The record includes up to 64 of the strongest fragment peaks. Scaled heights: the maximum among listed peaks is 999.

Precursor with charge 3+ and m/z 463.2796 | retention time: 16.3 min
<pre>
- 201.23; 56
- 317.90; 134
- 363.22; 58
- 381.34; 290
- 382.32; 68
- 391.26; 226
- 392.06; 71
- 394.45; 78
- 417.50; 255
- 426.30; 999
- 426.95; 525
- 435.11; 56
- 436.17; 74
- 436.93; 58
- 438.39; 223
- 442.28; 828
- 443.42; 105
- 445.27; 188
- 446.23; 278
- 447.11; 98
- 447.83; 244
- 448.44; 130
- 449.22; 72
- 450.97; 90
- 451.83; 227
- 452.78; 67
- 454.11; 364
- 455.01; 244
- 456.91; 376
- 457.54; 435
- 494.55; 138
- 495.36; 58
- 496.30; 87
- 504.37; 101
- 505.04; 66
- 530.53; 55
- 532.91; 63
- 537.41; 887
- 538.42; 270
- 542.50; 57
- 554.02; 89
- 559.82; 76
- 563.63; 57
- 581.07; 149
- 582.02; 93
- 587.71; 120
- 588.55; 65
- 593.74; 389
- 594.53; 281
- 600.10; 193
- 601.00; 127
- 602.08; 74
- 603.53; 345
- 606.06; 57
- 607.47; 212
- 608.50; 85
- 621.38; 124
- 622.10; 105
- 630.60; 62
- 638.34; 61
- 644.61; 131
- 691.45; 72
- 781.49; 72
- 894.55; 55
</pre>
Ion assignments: [(381.34, "y3+"), (494.55, "y4+"), (607.47, "y5+"), (426.30, "y7++"), (559.82, "y10++"), (537.41, "b5+"), (317.90, "b6++"), (781.49, "b7+"), (391.26, "b7++"), (894.55, "b8+"), (447.83, "b8++"), (504.37, "b9++"), (621.38, "b11++"), (363.22, "y3-H2O+"), (457.54, "prec-H2O+++"), (382.32, "y3+ isotope"), (495.36, "y4+ isotope"), (538.42, "b5+ isotope"), (608.50, "y5+ isotope")]
Candidates, best first:
- IRPVAPM(+15.99)LIPHK | 99%
PTMs: oxidation on M7; Chemical formula: C64H110N18O14S; Theoretical neutral mass: 1386.8170 Da; Precursor mass error: +0.0 ppm; Matched intensity: 38%; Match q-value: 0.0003; From protein: Steroid 17-alpha-hydroxylase/17,20 lyase (CYP17A1, Q95328); Location: 363-374; Observed mass: 1386.817 Da

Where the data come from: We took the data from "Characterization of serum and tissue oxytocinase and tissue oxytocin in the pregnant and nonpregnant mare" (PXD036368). In terms of species, the sample is from Equus caballus. The peptides come from proteins digested with trypsin. The measurements were made on Orbitrap Fusion. Expect fragment mass errors of up to 0.5 m/z.